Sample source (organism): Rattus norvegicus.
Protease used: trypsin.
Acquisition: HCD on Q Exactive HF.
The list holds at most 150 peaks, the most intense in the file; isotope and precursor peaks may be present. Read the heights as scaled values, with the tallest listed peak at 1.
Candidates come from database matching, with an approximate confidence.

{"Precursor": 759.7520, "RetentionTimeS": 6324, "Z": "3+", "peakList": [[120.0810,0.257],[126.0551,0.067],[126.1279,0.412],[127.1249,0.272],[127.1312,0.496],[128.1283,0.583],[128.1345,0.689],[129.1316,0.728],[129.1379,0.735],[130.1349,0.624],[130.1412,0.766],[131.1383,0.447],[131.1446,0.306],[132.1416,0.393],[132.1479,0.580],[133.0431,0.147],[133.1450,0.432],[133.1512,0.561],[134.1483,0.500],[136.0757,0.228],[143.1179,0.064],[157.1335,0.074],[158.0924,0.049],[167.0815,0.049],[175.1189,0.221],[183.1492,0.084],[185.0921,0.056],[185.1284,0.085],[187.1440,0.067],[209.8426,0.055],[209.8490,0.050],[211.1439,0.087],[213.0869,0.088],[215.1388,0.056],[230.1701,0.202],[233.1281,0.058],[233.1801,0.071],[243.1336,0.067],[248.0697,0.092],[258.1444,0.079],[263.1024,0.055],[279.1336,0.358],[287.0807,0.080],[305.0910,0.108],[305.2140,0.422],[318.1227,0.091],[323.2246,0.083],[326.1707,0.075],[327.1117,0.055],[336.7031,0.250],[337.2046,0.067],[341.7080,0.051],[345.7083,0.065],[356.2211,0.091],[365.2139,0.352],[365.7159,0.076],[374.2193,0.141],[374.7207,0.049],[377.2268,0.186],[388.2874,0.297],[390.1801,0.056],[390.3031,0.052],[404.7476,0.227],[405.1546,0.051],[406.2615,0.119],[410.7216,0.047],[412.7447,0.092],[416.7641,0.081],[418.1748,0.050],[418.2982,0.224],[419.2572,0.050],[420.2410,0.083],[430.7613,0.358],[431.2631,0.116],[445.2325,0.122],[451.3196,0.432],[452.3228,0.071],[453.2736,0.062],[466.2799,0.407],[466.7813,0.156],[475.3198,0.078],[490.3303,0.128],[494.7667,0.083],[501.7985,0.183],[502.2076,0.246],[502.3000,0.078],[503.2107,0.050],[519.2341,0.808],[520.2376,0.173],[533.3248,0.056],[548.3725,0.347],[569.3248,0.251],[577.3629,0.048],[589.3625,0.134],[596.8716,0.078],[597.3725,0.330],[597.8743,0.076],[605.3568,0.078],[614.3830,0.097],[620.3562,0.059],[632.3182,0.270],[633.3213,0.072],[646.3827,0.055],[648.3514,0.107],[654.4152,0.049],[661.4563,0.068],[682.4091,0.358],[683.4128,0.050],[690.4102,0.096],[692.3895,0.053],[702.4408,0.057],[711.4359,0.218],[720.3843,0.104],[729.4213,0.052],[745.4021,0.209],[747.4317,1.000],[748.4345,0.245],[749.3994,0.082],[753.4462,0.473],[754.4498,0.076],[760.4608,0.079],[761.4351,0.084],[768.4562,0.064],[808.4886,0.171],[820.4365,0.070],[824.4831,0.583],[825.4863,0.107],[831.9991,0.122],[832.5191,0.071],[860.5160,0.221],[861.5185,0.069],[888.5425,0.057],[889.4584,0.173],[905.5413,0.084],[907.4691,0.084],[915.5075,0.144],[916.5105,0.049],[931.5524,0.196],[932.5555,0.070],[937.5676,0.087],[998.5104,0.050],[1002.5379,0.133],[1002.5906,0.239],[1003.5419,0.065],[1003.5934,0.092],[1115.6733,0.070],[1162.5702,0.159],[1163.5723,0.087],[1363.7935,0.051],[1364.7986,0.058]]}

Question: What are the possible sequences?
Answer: {"(+304.21)-LGNTGIAALC(+57.02)SGLLLPSC(+57.02)R": 0.99}

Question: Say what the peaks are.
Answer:
y1 175.1189
y4 519.2341
y5 632.3182
y6 745.4021
y8 915.5075
y9 1002.5379
y10 1162.5702
b1 418.2982
b2 475.3198
b3 589.3625
b4 690.4102
b5 747.4317
b6 860.5160
b7 931.5524
b8 1002.5906
b9 1115.6733
y1-NH3 158.0924
y2-NH3 318.1227
y3-NH3 405.1546
y4-NH3 502.2076
b5-H2O 729.4213
a1 390.3031
a6 832.5191
internal SGL 258.1444
internal C(+57.02)SG-H2O 287.0807
internal C(+57.02)SG 305.0910
internal LC(+57.02)SG 418.1748
C(cam) immonium 133.0431
intact tag 305.2140
reporter 126.1279
reporter 127.1249
reporter 127.1312
reporter 128.1283
reporter 128.1345
reporter 129.1316
reporter 129.1379
reporter 130.1349
reporter 130.1412
reporter 131.1383
reporter 131.1446
reporter 132.1416
reporter 132.1479
reporter 133.1450
reporter 133.1512
reporter 134.1483
y4-NH3 13C 503.2107
y4 13C 520.2376
y5 13C 633.3213
b5 13C 748.4345
b6 13C 861.5185
y8 13C 916.5105
b7 13C 932.5555
y9 13C 1003.5419
b8 13C 1003.5934
y10 13C 1163.5723

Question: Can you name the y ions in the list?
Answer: y1, y4, y5, y6, y8, y9 and y10.